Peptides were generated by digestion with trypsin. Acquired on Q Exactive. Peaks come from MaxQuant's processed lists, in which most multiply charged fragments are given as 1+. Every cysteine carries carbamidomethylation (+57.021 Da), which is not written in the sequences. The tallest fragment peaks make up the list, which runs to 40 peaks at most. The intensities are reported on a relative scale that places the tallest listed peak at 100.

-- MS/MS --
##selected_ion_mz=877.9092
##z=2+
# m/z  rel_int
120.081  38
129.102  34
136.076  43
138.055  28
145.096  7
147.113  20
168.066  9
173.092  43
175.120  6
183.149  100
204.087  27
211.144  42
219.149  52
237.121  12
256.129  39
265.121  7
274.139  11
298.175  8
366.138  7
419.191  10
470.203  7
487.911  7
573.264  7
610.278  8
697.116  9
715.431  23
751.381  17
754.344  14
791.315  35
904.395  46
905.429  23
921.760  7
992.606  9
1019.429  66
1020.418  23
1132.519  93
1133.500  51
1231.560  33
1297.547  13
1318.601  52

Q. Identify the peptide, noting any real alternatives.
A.
1. TATYSVLDIQEDRED (0.99)

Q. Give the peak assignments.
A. y3 +RED 419.191, y6 +QED 791.315, y7 +I 904.395, y8 +D 1019.429, y9 +L 1132.519, y10 +V 1231.560, y11 +S 1318.601, b2 +TA 173.092, b3 +T 274.139, b3-H2O 256.129, a2 145.096, immonium Y 136.076